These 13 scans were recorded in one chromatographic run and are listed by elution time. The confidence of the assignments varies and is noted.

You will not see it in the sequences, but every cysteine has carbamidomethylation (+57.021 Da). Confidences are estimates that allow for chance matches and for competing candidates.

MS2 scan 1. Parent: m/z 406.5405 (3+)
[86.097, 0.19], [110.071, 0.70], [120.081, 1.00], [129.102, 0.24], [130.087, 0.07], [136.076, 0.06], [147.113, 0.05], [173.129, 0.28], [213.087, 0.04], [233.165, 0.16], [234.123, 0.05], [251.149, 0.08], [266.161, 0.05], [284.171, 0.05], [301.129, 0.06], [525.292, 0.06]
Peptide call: KKPNDDGSTQK (0.45)
Assignments: 147.113 y1 | 129.102 b2++ | 130.087 y1-NH3

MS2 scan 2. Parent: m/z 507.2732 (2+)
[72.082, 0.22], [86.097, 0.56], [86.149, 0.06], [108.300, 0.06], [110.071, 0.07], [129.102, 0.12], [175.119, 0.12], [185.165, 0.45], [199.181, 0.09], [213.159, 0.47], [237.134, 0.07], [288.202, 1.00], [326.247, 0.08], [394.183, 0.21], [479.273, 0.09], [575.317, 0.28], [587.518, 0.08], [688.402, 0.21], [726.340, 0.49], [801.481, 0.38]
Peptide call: unidentified

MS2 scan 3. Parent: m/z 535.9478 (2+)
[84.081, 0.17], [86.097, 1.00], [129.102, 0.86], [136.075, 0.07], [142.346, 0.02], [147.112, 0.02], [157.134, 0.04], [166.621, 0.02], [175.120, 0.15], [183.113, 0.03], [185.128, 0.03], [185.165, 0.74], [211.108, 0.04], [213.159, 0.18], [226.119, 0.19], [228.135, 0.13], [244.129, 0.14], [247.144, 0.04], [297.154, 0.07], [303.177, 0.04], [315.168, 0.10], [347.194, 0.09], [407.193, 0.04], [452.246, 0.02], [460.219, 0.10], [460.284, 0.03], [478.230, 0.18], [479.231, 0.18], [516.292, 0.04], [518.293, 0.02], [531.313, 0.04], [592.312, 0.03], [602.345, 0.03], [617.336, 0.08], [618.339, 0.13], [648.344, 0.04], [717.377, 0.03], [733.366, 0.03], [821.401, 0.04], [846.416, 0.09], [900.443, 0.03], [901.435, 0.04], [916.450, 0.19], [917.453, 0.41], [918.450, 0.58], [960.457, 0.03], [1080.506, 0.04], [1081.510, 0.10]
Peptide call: unknown

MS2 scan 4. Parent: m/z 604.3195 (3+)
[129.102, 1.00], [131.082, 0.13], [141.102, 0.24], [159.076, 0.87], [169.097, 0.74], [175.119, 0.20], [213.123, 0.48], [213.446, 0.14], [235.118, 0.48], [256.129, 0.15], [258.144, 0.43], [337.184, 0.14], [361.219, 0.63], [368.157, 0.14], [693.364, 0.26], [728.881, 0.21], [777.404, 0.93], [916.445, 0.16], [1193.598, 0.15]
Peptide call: not identified

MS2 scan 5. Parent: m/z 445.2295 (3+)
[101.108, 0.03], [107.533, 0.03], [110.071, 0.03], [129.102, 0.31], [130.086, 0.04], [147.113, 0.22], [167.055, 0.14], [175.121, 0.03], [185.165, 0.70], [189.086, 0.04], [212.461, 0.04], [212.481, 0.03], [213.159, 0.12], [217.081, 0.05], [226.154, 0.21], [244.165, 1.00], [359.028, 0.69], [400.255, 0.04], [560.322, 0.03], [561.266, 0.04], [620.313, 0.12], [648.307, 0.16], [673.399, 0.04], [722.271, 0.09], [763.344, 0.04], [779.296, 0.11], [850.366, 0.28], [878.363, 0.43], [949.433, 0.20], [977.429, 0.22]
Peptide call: no peptide assigned

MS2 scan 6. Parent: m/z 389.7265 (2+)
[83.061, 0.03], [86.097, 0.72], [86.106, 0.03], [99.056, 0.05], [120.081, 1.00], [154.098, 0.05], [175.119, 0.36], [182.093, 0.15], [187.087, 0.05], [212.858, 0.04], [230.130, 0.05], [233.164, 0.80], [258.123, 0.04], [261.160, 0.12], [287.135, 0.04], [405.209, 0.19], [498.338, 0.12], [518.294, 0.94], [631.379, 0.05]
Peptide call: no peptide assigned

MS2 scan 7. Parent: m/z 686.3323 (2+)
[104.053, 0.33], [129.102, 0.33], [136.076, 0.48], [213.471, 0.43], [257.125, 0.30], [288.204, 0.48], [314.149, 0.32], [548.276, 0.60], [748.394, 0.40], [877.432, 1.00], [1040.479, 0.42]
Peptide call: ISMYESLSAASGR (0.90)
Assignments: 548.276 y6 | 748.394 y8 | 877.432 y9 | 314.149 b3-H2O | 104.053 Imm-M | 136.076 Imm-Y

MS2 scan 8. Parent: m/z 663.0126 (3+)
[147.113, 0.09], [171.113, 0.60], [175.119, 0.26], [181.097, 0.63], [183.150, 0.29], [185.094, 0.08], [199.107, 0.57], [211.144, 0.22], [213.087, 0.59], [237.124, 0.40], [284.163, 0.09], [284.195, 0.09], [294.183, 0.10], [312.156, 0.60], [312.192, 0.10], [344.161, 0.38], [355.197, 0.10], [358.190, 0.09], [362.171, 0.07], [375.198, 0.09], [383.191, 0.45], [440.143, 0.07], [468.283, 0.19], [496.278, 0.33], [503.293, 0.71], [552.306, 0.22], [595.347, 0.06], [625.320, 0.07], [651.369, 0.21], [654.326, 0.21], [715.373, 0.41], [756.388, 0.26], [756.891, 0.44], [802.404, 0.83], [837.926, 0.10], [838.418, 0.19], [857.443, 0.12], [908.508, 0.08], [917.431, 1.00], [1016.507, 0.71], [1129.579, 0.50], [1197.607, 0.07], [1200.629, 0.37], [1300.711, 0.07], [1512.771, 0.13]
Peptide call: unidentified
Part of the spectrum fits: IPTYPDVALVDSPDKAER [z=3] - 175.119 y1 | 211.144 b2 | 312.192 b3 | 375.198 y3 | 503.293 y4 | 715.373 y6 | 802.404 y7 | 857.443 b8 | 917.431 y8 | 1016.507 y9 | 1129.579 y10 | 1200.629 y11

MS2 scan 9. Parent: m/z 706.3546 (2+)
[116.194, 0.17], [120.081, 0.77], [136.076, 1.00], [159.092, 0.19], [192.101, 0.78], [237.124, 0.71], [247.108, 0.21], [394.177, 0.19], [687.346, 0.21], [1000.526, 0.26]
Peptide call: YTFANKPSWQGI (0.60)
Assignments: 687.346 y6 | 1000.526 y9 | 247.108 b2-H2O | 394.177 b3-H2O | 237.124 a2 | 120.081 Imm-F | 136.076 Imm-Y | 159.092 Imm-W

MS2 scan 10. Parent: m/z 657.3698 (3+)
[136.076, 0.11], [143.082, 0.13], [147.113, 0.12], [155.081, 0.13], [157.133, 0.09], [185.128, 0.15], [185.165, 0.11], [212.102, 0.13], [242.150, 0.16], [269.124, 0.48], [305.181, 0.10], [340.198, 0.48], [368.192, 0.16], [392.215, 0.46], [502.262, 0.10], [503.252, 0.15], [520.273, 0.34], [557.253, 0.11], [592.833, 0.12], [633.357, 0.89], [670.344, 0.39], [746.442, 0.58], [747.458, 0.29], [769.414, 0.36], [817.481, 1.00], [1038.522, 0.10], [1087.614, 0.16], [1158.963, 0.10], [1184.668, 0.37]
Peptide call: no peptide assigned

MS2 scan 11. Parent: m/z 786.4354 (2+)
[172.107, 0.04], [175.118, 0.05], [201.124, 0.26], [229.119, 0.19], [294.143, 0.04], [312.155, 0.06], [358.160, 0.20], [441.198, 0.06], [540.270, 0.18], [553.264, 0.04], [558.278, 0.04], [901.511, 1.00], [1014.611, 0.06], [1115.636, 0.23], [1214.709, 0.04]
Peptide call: DIEVTIPQSTVTLR (0.90)
Assignments: 175.118 y1 | 901.511 y8 | 1115.636 y10 | 1214.709 y11 | 229.119 b2 | 358.160 b3 | 558.278 b5 | 540.270 b5-H2O | 201.124 a2

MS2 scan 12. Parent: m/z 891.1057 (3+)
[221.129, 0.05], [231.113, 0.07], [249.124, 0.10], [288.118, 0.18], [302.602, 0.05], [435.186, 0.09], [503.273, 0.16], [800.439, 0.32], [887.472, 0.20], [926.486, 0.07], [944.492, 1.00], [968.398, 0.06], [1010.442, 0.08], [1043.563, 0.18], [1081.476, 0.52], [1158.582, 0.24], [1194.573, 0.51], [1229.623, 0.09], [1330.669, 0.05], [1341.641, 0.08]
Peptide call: no peptide assigned

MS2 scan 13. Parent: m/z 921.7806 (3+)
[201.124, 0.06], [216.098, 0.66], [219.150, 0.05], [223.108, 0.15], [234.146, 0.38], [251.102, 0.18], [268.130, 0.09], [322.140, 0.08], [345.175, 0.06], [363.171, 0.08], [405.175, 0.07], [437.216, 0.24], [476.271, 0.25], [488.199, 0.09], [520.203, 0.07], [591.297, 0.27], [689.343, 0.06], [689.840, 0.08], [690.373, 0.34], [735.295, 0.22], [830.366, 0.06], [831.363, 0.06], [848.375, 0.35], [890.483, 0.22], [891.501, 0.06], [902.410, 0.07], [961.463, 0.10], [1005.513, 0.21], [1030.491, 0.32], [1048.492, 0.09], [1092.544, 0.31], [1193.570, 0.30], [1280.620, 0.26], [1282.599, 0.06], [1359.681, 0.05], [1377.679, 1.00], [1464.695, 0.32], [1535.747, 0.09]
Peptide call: no confident match

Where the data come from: Sample from Microbacterium sp. Shotgun proteomics of the bacterium Microbacterium sp. Viu2A exposed to 10 µM uranyl nitrate versus an unexposed control. Cells were sampled 30 min, 4 h and 24 h after exposure, and proteins were identified against a database derived from the strain's complete genome. Sample conditions: strain: Viu2A. Digestion: trypsin. Instrument | Q Exactive HF.